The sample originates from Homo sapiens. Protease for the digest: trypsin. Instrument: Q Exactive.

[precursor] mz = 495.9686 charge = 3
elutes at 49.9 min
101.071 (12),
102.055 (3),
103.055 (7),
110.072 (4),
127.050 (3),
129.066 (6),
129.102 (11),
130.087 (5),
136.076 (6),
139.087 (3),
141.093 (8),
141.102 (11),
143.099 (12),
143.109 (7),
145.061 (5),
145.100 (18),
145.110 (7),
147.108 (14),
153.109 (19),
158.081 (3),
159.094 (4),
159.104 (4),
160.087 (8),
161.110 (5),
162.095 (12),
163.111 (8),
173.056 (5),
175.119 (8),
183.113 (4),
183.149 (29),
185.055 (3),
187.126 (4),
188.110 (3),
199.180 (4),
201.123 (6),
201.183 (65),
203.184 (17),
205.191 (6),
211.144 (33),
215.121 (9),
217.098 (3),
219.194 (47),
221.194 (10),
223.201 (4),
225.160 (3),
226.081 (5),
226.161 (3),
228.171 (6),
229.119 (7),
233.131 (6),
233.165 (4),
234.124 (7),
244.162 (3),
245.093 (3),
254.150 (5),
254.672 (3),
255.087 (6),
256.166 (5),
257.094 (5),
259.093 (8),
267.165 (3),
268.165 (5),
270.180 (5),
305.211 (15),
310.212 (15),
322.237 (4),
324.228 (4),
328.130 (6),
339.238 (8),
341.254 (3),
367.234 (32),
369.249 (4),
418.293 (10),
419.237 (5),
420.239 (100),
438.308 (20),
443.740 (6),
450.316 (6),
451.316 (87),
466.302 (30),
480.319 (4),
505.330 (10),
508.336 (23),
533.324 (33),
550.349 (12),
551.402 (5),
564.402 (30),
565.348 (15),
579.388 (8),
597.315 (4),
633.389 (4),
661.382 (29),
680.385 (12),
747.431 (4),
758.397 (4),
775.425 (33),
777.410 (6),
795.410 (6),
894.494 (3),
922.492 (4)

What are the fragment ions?
101.071 Q immonium
226.161 y(1)^2+
305.211 intact tag
420.239 b(1)
451.316 y(1)
505.330 a(2)
533.324 b(2)
564.402 y(2)
633.389 a(3)
661.382 b(3)
747.431 a(4)
758.397 b(4)-NH3
775.425 b(4)
894.494 a(5)
922.492 b(5)

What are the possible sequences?
(itraq8)-DLQNFLK(itraq8), secure

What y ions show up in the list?
y1 and y2.

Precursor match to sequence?
The error is +1.8 ppm, given a calculated m/z of 495.9677.